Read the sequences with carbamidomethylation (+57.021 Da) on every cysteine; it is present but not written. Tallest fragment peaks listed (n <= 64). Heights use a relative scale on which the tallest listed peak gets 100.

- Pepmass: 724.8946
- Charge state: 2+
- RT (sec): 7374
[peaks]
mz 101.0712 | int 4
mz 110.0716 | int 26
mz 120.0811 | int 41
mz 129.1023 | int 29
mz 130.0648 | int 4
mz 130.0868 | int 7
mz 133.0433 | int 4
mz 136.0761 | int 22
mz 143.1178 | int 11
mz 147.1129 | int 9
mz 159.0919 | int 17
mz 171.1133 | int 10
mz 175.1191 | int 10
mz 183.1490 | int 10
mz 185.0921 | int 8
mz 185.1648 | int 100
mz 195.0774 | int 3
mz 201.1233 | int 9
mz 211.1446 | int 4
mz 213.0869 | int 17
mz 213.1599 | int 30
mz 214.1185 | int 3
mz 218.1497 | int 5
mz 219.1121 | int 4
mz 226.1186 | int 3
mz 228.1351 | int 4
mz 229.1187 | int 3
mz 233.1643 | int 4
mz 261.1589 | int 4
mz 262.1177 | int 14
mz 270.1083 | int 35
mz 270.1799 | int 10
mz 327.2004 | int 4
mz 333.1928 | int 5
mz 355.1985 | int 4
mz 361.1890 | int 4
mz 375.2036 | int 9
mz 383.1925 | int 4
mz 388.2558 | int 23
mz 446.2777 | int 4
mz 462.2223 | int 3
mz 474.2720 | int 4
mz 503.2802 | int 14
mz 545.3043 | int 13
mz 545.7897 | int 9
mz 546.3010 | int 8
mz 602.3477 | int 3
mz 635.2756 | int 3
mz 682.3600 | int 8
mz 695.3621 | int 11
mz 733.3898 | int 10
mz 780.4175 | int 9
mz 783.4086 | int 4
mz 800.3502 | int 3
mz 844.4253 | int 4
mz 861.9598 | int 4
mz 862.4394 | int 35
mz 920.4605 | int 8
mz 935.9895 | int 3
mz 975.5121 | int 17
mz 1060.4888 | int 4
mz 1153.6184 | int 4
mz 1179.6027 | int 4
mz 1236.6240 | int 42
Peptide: IVGGFIEMVDGLAK (prob. 99%)
Formula: C66H109N15O19S | Error: +0.1 ppm | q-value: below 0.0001 | Species: Nematostella vectensis | Order not shown by the fragments: I1-V2, G11-L12
Labelled peaks: 120.0811 immonium F | 129.1023 y1-18 | 130.0868 y1-17 | 143.1178 int. GL-28 | 147.1129 y1 | 171.1133 int. GL | 185.1648 a2 | 201.1233 y2-17 | 213.1599 b2 | 214.1185 int. VGG | 218.1497 y2 | 233.1643 int. FI-28 | 261.1589 int. FI | 262.1177 int. GGF | 270.1799 b3 | 327.2004 b4 | 361.1890 int. VGGF | 375.2036 int. GGFI | 388.2558 y4 | 446.2777 a5 | 474.2720 b5 | 503.2802 y5 | 602.3477 y6 | 733.3898 y7 | 844.4253 y8-18 | 862.4394 y8 | 975.5121 y9 | 1179.6027 y11 | 1236.6240 y12

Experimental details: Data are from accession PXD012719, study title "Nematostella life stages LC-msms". The biological source of the sample is Nematostella vectensis. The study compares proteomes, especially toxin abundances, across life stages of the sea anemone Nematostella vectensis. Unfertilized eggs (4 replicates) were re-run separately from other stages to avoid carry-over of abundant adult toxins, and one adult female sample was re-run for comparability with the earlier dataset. Peptides were generated by digestion with trypsin. The spectra come from Q Exactive, and fragmentation was by HCD.